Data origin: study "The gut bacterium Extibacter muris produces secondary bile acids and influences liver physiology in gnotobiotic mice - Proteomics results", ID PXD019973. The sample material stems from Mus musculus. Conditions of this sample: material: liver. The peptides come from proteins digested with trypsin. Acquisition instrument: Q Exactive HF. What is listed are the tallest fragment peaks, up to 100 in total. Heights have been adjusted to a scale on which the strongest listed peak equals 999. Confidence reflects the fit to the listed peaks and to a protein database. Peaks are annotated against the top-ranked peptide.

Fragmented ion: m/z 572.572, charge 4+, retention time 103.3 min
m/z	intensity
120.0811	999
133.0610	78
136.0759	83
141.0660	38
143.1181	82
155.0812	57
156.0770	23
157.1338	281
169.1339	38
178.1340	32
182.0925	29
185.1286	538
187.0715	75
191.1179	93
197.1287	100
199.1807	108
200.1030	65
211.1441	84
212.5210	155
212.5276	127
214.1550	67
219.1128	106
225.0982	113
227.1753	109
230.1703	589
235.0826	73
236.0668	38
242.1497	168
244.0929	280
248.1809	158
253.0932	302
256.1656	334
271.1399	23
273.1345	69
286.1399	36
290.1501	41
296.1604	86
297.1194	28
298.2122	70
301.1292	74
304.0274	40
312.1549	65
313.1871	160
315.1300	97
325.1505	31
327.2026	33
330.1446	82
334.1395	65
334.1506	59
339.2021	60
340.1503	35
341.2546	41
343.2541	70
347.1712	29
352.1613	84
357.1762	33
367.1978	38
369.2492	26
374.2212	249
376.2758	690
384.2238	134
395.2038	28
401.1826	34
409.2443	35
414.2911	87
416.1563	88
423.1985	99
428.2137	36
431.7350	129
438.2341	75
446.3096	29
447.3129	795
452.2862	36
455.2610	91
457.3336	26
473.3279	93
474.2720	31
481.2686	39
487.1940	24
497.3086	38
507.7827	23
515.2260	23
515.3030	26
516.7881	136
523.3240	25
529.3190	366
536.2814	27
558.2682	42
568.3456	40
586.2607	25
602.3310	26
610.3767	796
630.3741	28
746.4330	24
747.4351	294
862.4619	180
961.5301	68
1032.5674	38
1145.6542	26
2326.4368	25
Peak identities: F immonium 120.0811, Y immonium 136.0759, a2 157.1338, b2 185.1286, int. AD 187.0715, int. AF-CO 191.1179, int. LI-CO 199.1807, int. QA 200.1030, int. LQ-CO 214.1550, int. AF 219.1128, int. DH-CO 225.0982, int. LI 227.1753, cleaved tag 230.1703, int. LQ 242.1497, int. DQ 244.0929, int. DH 253.0932, b3 256.1656, int. HY-CO 273.1345, int. AVD 286.1399, int. AFA 290.1501, int. LIA 298.2122, int. HY 301.1292, int. ALQ 313.1871, int. ADQ 315.1300, int. FAD 334.1395, a4 341.2546, int. QAF 347.1712, int. VDH 352.1613, int. DQL 357.1762, b4 369.2492, y4^2 374.2212, y1 376.2758, int. AALQ 384.2238, int. DHY 416.1563, int. AVDH 423.1985, int. ADQL 428.2137, y5^2 431.7350, y2 447.3129, y6^2 481.2686, int. DHYA 487.1940, b5 497.3086, y7-H2O^2 507.7827, int. VDHY 515.2260, y7^2 516.7881, b6 568.3456, y3 610.3767, y4 747.4351, y5 862.4619, y6 961.5301, y7 1032.5674, y8 1145.6542
Interpretation: IAALQAFADQLIAVDHYAK[+229.1629]
Probability: 0.99
Could also be: n/a
PTMs: a TMT 6/10/11-plex tag on K19
Elemental formula: C103[13C]4H168N25[15N]O29
Monoisotopic mass: 2286.2575 Da
Bonds covered: 13 of 18
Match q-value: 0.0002
Taxon: Mus musculus
Observed mass: 2286.259 Da